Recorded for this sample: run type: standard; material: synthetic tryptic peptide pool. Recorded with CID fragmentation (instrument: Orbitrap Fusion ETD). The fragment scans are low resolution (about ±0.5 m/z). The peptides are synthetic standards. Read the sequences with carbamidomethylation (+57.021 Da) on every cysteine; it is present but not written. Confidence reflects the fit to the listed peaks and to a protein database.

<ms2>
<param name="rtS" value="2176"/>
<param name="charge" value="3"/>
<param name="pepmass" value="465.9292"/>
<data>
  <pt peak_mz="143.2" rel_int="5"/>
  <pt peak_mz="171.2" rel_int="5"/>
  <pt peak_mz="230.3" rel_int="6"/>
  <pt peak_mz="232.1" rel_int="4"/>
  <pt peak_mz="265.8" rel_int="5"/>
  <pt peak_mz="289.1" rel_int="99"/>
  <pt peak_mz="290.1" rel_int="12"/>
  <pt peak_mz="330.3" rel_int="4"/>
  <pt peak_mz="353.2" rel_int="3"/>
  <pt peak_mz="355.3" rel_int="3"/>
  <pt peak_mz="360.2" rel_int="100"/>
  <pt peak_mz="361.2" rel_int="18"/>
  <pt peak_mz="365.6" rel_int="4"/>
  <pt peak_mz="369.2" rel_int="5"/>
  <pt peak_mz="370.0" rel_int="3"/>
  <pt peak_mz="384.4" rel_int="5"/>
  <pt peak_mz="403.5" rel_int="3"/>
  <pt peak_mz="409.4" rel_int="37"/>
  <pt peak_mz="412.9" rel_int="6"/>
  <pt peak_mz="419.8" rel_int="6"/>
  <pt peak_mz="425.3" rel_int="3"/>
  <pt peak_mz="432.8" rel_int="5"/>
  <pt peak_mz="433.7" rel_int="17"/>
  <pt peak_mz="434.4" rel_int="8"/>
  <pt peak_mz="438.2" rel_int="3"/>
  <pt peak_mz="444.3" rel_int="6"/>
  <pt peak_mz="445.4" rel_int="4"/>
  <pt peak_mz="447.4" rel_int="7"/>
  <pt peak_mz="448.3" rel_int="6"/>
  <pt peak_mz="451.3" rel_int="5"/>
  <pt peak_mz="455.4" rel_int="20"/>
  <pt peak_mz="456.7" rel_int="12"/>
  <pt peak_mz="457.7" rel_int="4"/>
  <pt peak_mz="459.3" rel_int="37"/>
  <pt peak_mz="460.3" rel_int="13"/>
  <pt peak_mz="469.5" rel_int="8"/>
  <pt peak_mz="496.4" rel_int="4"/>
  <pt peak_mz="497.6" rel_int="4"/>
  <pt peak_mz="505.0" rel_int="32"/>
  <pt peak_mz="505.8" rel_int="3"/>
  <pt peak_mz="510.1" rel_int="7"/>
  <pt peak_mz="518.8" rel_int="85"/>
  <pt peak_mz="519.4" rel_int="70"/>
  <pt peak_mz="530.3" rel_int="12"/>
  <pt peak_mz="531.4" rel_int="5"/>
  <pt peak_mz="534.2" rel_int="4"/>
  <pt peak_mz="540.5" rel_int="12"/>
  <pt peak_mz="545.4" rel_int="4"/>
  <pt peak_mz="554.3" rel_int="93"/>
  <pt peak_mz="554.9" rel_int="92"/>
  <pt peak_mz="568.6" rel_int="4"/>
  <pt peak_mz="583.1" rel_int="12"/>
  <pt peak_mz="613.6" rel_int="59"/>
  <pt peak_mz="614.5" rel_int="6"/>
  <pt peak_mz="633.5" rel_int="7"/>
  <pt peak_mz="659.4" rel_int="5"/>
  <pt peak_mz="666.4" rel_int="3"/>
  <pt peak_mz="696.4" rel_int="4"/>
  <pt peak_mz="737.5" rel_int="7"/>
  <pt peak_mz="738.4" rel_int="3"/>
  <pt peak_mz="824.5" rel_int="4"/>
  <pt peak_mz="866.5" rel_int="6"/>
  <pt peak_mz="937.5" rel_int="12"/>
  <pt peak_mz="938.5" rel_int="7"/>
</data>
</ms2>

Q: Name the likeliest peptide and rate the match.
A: {"GLPRELAEAVAGGR": "very strong, 99%"}

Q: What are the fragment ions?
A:
143.2	a2
171.2	b2
232.1	y2
289.1	y3
330.3	y7 2+
360.2	y4
361.2	y4 iso1
369.2	b7 2+
409.4	y12 3+
433.7	b8 2+
459.3	y5
460.3	y5 iso1
469.5	b9 2+
518.8	b10 2+
530.3	y6
531.4	y6 iso1
554.3	b11 2+
583.1	b12 2+
613.6	y12 2+
659.4	y7
666.4	b6
737.5	b7
738.4	b7 iso1
866.5	b8
937.5	b9
938.5	b9 iso1

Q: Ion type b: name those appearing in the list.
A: b2, b6, b7, b8, b9, b10, b11 and b12.

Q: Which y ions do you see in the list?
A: y2, y3, y4, y5, y6, y7 and y12.

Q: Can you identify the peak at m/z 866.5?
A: The annotation at m/z 866.5 is b8, which stands for the first 8 residues (GLPRELAE), charge 1+.